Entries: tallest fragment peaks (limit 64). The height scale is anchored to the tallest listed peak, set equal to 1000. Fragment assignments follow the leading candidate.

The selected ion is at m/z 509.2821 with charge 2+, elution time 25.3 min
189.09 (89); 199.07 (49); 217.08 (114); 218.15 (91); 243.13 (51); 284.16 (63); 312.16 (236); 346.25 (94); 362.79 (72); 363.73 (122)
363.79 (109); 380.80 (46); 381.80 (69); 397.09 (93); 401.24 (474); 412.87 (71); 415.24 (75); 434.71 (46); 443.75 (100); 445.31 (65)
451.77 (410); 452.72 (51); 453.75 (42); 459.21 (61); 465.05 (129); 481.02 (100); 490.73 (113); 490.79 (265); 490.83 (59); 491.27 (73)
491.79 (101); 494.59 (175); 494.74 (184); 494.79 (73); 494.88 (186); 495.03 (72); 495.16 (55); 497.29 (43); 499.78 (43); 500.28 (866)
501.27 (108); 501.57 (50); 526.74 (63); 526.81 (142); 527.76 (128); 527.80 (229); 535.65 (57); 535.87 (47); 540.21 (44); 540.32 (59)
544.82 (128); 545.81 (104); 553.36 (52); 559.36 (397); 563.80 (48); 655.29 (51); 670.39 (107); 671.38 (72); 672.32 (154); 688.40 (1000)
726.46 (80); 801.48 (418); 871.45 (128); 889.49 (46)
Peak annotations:
189.09 → a2
199.07 → b2-H2O
217.08 → b2
218.15 → y2
243.13 → internal IE
312.16 → b3-H2O
346.25 → y3
401.24 → y7^2
445.31 → y4
451.77 → y8^2
459.21 → b4
500.28 → p-H2O^2
559.36 → y5
655.29 → b6-NH3
670.39 → y6-H2O
671.38 → y6-NH3
672.32 → b6
688.40 → y6
801.48 → y7
871.45 → b8
Ranking: {"DTIENVKAK": "99%"}
Modified residues: none
Molecular formula: C43H76N12O16
Error: -0.6 ppm
Explained intensity: 55%
Cleavages seen: 8 of 8
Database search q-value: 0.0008
Order not fixed by the main ion series: none

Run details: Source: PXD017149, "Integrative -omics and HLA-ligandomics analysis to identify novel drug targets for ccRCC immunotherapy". The sample was prepared from Homo sapiens. Sample details: material: tumor tissue; clinical group: clear cell renal cell carcinoma; extract: HLA class I peptides (W6/32 immunoprecipitation). Undigested sample; no protease applied. Instrument: LTQ Orbitrap; fragmentation: CID.